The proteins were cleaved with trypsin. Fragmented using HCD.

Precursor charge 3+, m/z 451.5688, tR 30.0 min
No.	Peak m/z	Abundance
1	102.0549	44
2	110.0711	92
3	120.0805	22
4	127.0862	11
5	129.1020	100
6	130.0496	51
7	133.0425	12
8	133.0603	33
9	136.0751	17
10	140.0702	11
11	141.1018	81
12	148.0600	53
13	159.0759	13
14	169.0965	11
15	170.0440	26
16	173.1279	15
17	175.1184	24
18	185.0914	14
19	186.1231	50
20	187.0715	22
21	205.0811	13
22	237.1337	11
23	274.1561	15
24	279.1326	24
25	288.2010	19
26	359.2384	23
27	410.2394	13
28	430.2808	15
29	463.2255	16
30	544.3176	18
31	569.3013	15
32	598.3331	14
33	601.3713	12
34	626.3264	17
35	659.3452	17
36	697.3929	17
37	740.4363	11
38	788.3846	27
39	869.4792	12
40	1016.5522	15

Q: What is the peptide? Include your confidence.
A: QTVVHEDNAAIR
Posterior probability: 0.99

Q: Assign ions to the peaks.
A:
- 175.1184: y1 +R
- 288.2010: y2 +I
- 359.2384: y3 +A
- 430.2808: y4 +A
- 544.3176: y5 +N
- 659.3452: y6 +D
- 788.3846: y7 +E
- 463.2255: y8++ +H
- 410.2394: b4-H2O
- 102.0549: imm. E
- 110.0711: imm. H

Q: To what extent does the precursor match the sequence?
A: Using the theoretical m/z of 451.5688, one obtains an error of +0.1 ppm.

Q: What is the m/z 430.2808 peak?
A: You are looking at y4 at m/z 430.2808, which corresponds to the last 4 residues (AAIR), charge 1+.

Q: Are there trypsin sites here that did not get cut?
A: Zero missed sites.

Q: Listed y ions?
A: y1, y2, y3, y4, y5, y6, y7 and y8.